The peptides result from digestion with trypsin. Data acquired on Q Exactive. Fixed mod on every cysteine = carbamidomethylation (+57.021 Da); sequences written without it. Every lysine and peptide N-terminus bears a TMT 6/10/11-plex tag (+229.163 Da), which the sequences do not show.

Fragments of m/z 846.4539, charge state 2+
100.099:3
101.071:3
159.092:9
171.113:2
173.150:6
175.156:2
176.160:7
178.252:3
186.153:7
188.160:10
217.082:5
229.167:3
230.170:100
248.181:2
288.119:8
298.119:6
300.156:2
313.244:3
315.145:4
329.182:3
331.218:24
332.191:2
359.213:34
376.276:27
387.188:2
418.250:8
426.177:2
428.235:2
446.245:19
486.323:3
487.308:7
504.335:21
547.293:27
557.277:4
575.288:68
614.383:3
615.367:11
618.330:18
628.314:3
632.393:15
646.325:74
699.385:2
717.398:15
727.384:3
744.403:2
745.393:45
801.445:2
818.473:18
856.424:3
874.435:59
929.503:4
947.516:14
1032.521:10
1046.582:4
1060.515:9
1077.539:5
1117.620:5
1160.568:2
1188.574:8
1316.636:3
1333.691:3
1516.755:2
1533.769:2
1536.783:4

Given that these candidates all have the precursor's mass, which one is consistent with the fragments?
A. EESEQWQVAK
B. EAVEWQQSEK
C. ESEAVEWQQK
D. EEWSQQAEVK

C, sequence ESEAVEWQQK.

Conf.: near certain
Ion assignments: 376.276 y1 +K, 504.335 y2 +Q, 632.393 y3 +Q, 818.473 y4 +W, 947.516 y5 +E, 1046.582 y6 +V, 1117.620 y7 +A, 1333.691 y9 +SE, 359.213 b1 +E, 446.245 b2 +S, 575.288 b3 +E, 646.325 b4 +A, 745.393 b5 +V, 874.435 b6 +E, 1060.515 b7 +W, 1188.574 b8 +Q, 1316.636 b9 +Q, 486.323 y2-H2O, 487.308 y2-NH3, 614.383 y3-H2O, 615.367 y3-NH3, 801.445 y4-NH3, 929.503 y5-H2O, 428.235 b2-H2O, 557.277 b3-H2O, 628.314 b4-H2O, 727.384 b5-H2O, 856.424 b6-H2O, 331.218 a1, 418.250 a2, 547.293 a3, 618.330 a4, 717.398 a5, 1032.521 a7, 171.113 internal AV, 217.082 internal SE, 288.119 internal SEA, 300.156 internal EAV, 315.145 internal WQ, 387.188 internal SEAV, 101.071 Imm-Q, 159.092 Imm-W, 230.170 intact tag